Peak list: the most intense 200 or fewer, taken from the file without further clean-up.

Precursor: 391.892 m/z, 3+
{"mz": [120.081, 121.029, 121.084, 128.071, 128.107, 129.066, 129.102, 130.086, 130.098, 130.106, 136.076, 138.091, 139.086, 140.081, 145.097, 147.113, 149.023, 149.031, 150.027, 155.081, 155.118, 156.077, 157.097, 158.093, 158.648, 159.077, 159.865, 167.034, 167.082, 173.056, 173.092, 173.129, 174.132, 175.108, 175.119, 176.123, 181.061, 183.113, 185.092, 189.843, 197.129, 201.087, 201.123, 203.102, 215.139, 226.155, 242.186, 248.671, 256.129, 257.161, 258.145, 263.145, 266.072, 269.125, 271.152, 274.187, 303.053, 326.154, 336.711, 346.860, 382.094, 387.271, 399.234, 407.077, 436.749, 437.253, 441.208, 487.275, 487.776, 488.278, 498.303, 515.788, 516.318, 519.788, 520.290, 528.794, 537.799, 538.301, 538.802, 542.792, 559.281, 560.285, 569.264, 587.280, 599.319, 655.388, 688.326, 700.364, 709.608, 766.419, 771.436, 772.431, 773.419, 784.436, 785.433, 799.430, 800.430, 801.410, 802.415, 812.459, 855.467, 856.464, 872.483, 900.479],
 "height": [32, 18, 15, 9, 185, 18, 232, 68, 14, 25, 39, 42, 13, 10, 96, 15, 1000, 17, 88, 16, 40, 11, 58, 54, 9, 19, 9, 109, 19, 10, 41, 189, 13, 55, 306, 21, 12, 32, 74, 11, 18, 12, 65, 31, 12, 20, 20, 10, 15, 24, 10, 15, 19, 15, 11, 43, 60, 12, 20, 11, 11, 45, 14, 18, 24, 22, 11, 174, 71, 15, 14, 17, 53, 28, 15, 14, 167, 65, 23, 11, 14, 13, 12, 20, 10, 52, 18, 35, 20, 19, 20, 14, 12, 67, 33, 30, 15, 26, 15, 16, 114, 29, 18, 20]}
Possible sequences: {"VTTAEREIVR": 0.99}
Calculated mass: 1172.6513 Da
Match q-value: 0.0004
Neutral mass: 1172.654 Da
Assignments: 175.119 y1 +R, 274.187 y2 +V, 387.271 y3 +I, 516.318 y4 +E, 336.711 y5(2+) +R, 436.749 y7(2+) +AE, 487.275 y8(2+) +T, 537.799 y9(2+) +T, 201.123 b2 +VT, 900.479 b8, 158.093 y1-NH3, 257.161 y2-NH3, 498.303 y4-H2O, 655.388 y5-NH3, 784.436 y6-NH3, 855.467 y7-NH3, 528.794 y9-H2O(2+), 183.113 b2-H2O, 173.129 a2, 872.483 a8, 399.234 internal-REI, 174.132 a2 M+1, 176.123 y1 M+1, 437.253 y7(2+) M+1, 487.776 y8(2+) M+1, 488.278 y8(2+) M+2, 538.301 y9(2+) M+1, 538.802 y9(2+) M+2, 785.433 y6-NH3 M+1, 856.464 y7-NH3 M+1

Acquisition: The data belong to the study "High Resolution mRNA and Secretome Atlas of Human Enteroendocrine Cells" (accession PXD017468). The sample was taken from Homo sapiens. Human gut organoids were induced to form enteroendocrine cells by transient NEUROG3 expression to map the hormones and peptides these cells secrete. Conditioned media from forskolin-stimulated organoids were split by a 10 kDa filter, and the endogenous peptide filtrate was analysed by LC-MS. Ileal enteroendocrine organoid secretomes are compared with control organoids in triplicate. Experimental condition: material: organoid conditioned medium; treatment: forskolin; dose: 10 µM; time: 24 h secretion after 5 days differentiation; extract: 10 kDa filtrate, endogenous peptides. The sample was digested using trypsin. How were the spectra acquired? On Q Exactive HF, using HCD.